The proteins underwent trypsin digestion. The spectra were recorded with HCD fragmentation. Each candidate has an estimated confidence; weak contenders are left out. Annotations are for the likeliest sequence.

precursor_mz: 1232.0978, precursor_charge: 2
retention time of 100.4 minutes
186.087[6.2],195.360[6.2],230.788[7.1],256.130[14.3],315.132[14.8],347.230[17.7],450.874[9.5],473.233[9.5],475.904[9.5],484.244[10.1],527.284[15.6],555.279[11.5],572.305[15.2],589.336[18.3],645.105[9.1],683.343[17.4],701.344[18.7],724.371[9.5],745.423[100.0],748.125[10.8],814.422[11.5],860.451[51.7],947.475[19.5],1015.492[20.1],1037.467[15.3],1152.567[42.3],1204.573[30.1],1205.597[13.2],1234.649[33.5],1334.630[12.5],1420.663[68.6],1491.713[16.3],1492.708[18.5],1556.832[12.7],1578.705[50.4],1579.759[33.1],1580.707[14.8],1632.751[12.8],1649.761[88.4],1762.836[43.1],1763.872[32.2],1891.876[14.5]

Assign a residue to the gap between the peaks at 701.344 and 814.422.
The distance between the peaks is 113.078, which fits the residue mass of leucine or isoleucine (L/I), 113.084.

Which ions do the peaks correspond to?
[(186.09, "int. NA"), (256.13, "b3-18"), (315.13, "int. NAE"), (347.23, "y3"), (484.24, "b5-17"), (555.28, "b6-17"), (572.31, "b6"), (589.34, "y5"), (683.34, "b7-18"), (701.34, "b7"), (745.42, "y7"), (814.42, "b8"), (860.45, "y8"), (947.48, "y9"), (1204.57, "y11"), (1420.66, "y13"), (1491.71, "y14"), (1492.71, "y14+i"), (1578.71, "y15"), (1632.75, "y16-17"), (1649.76, "y16"), (1762.84, "y17"), (1891.88, "y18")]

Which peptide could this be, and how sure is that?
1) VSSLNAEIASASEEQSN[Deamidated]GVNQISK - 0.99

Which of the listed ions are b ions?
b6, b7 and b8.

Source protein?
Methyl-accepting chemotaxis protein (mcpA, Q6URH8, Bdellovibrio bacteriovorus), residues 365 to 388.

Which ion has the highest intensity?
That peak, m/z 745.423, is y7: the last 7 residues (GVNQISK), charge 1+.